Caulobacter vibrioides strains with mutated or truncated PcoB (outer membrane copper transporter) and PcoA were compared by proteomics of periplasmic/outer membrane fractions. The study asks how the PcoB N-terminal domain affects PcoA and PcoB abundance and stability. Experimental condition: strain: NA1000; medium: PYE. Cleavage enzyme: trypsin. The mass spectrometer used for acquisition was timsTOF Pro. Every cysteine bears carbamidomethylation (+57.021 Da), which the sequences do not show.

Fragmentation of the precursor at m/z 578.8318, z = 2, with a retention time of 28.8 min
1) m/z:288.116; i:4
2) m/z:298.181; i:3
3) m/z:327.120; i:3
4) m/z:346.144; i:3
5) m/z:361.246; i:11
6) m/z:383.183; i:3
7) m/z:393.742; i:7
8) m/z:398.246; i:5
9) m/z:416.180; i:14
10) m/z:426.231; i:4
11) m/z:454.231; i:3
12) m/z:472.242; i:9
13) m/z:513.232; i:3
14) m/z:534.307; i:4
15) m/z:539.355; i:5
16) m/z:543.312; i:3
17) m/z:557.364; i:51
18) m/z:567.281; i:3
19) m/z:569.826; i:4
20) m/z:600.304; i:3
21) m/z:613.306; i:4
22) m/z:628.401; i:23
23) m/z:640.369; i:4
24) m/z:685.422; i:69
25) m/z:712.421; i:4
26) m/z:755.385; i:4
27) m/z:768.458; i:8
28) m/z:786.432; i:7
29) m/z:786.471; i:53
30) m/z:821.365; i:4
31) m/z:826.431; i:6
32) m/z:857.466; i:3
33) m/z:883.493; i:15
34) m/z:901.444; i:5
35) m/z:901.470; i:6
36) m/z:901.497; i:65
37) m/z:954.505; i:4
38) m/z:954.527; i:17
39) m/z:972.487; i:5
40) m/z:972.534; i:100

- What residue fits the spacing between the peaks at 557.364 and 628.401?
  The distance between the peaks is 71.037, which fits the residue mass of alanine (A), 71.037.

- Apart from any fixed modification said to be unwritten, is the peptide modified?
  No, none to report.

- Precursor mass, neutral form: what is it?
  Subtract 1.00728 from the m/z and multiply the result by 2: 1155.649 Da.

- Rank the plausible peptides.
    ALADTGAPVTLK: 0.99

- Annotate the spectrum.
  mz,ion
972.534,y10+
685.422,y7+
901.497,y9+
786.471,y8+
557.364,y5+
628.401,y6+
954.527,y10-H2O+
883.493,y9-H2O+
361.246,y3+
472.242,b5+
768.458,y8-H2O+
393.742,y8++
539.355,y5-H2O+
569.826,parent-H2O++
534.307,y11-H2O++
288.116,int ADT
543.312,y11++
454.231,b5-H2O+

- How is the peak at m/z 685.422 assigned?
  m/z 685.422 is y7+: the last 7 residues (GAPVTLK), charge 1+.

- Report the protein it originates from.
  NADPH--hemoprotein reductase (CCNA_03159, A0A0H3CBK6), residues 78 to 89.

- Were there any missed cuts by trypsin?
  Count: 0.

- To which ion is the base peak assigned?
  The peak at m/z 972.534 is the ion y10+, which here means the last 10 residues (ADTGAPVTLK), charge 1+.